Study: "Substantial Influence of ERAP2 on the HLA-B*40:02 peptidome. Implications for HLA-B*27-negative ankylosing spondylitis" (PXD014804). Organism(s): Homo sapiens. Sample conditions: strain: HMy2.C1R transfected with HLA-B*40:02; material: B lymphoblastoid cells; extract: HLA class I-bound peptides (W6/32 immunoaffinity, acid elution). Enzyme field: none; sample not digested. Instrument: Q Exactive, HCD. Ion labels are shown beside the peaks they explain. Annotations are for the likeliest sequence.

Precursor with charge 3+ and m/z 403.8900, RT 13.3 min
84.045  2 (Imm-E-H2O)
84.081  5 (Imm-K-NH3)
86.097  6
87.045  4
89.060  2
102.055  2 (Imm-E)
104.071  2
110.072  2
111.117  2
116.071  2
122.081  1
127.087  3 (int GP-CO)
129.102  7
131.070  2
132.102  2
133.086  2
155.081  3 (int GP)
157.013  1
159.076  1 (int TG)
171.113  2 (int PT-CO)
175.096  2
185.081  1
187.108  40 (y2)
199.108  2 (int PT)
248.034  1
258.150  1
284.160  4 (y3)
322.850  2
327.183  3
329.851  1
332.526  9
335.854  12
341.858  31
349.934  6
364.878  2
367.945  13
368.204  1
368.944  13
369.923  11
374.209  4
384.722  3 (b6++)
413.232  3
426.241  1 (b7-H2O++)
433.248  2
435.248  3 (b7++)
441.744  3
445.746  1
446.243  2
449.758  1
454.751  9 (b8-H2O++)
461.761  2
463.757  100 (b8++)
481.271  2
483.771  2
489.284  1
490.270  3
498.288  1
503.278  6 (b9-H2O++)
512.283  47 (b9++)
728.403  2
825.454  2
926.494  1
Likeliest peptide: REKEKPTGPPA (high, 90%)
Chemical formula: C52H88N16O17
Error: -2.6 ppm
Matched intensity: 57%
Bond coverage: 4 of 10
Source protein: Allograft inflammatory factor 1 (AIF1, P55008)
Species: Homo sapiens